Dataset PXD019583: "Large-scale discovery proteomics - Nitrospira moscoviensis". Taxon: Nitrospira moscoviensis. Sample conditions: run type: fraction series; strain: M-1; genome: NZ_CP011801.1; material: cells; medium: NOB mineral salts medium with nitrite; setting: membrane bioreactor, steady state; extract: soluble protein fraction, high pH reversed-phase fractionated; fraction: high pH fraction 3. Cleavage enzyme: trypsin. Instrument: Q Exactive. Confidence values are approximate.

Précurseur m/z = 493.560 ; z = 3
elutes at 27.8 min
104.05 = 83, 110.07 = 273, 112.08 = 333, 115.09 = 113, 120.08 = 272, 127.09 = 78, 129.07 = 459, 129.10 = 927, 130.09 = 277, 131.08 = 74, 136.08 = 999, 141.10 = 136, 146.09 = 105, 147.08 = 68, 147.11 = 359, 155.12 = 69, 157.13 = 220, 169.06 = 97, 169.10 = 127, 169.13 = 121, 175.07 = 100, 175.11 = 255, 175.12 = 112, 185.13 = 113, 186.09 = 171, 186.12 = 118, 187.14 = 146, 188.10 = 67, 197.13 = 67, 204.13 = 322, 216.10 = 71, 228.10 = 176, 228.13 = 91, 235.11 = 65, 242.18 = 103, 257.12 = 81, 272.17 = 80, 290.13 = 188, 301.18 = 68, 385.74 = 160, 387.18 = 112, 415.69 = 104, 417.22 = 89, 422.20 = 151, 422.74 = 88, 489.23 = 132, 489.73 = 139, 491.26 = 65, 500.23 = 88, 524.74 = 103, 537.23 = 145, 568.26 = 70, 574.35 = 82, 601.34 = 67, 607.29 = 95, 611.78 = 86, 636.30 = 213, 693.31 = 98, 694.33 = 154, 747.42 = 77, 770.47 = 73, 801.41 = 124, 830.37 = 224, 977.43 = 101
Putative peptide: AGQSSAFGHVDSMGK (99%)
PTMs: none
Chemical formula: C61H95N19O22S
Theoretical neutral mass: 1477.6620 Da
Bonds covered: 12 of 14
Protein match: PKD/Chitinase domain-containing protein (NITMOv2_3663, A0A0K2GGH1)
Position in protein: 188-202
Organism: Nitrospira moscoviensis
Marked peaks:
  104.05 immonium M
  110.07 immonium H
  120.08 immonium F
  129.07 b2
  129.10 y1-H2O
  130.09 y1-NH3
  147.11 y1
  186.12 y2-H2O
  204.13 y2
  257.12 b3
  387.18 y7++
  415.69 y8++
  422.20 y4
  489.23 y9++
  489.73 y9++ iso1
  524.74 y10++
  537.23 y5
  568.26 y11++
  611.78 y12++
  636.30 y6
  830.37 y8